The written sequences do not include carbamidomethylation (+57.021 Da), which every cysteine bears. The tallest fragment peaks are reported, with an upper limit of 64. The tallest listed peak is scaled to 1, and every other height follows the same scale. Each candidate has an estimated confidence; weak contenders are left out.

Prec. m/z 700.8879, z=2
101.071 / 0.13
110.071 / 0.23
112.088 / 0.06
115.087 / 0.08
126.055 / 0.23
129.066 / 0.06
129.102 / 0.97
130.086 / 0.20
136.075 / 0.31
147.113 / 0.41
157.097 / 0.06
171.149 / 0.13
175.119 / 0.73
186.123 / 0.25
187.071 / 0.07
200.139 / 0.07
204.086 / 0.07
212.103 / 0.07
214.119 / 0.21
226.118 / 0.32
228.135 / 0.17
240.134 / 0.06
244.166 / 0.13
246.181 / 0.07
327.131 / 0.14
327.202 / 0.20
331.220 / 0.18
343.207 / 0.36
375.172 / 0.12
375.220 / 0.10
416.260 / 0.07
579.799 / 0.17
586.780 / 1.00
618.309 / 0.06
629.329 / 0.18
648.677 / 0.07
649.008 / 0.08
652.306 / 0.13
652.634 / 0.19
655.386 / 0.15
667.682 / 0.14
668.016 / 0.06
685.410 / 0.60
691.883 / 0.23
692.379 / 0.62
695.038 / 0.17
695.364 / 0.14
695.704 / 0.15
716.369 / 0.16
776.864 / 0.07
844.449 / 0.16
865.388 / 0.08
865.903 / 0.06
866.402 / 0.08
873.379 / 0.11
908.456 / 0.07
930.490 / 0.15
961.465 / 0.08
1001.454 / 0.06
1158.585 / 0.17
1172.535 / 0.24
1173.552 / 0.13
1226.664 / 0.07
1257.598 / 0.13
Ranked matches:
  LCTLLDKPERR (50%)
  ICTLLDKPERR (50%)
Leucine and isoleucine cannot be told apart here.
What each peak is (first sequence):
* 112.088 = R-NH3 immonium
* 175.119 = y(1)
* 331.220 = y(2)
* 343.207 = y(5) 2+
* 375.172 = b(3)
* 685.410 = y(5)
* 691.883 = precursor-H2O 2+
* 692.379 = precursor-NH3 2+
* 716.369 = b(6)
* 844.449 = b(7)
* 1226.664 = b(10)

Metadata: The peptides come from proteins digested with trypsin.